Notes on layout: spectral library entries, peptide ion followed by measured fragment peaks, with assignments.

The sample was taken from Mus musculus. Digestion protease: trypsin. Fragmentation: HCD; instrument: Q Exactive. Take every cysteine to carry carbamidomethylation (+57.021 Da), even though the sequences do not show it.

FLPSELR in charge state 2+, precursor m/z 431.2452
<peaks>
130.086;1
131.041;1
132.080;1
136.075;3
147.112;2
155.080;1
157.097;3 "internal PS-CO"
157.133;1
158.092;2 "y1-NH3+"
159.092;3
167.082;2 "internal PS-H2O"
169.133;4
173.128;1
175.119;12 "y1+"
177.103;1
177.587;1
177.723;1
177.790;1
183.113;2
185.091;2 "internal PS"
192.221;1
197.127;2
199.179;2
200.139;3
201.123;1
208.953;3
210.949;2
216.123;3
217.080;1 "internal SE"
219.424;2
219.519;1
233.164;50 "a2+"
233.188;2
261.159;6 "b2+"
271.176;3 "y2-NH3+"
288.202;17 "y2+"
296.125;2 "internal PSE-H2O"
301.168;17 "y5++"
307.142;1
314.134;3 "internal PSE"
361.026;4
362.836;2
417.247;5 "y3+"
427.217;1 "internal LPSE"
466.253;4
466.830;1
486.264;1 "y4-H2O+"
494.271;1
504.277;28 "y4+"
514.256;2
558.404;1
558.499;1
583.318;3 "y5-H2O+"
584.301;5 "y5-NH3+"
601.248;2
601.330;100 "y5+"
601.429;2
652.330;3
710.869;1
</peaks>
Assignment confidence: 99%